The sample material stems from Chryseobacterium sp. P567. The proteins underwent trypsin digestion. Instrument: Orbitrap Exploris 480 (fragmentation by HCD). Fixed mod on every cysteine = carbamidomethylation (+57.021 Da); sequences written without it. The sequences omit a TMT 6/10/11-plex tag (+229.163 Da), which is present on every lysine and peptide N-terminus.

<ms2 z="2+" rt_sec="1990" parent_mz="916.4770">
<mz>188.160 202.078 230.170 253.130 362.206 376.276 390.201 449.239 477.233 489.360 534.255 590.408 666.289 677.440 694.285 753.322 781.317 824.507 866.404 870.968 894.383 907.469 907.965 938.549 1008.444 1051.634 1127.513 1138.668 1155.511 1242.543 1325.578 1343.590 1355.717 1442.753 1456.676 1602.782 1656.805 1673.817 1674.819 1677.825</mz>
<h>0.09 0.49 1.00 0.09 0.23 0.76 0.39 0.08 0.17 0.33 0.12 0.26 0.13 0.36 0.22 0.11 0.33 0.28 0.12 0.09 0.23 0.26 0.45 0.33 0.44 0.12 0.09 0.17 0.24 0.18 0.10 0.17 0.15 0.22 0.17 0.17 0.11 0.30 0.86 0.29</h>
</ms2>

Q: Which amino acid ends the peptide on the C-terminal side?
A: Lysine (K)

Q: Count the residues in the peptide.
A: 12 residues in total.

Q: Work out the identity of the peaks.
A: 376.276 y1, 489.360 y2, 590.408 y3, 677.440 y4, 824.507 y5, 938.549 y6, 1051.634 y7, 1138.668 y8, 1355.717 y10, 1442.753 y11, 390.201 b1, 477.233 b2, 534.255 b3, 694.285 b4, 781.317 b5, 1008.444 b7, 1155.511 b8, 1242.543 b9, 1343.590 b10, 1456.676 b11, 1325.578 b10-H2O, 362.206 a1, 449.239 a2, 666.289 a4, 753.322 a5, 1127.513 a8, 907.469 p-H2O^2, 907.965 p-NH3^2, 230.170 tag ion

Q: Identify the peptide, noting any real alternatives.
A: CSGCSLNFSTLK
ID confidence: 99%
Alternatives: none in contention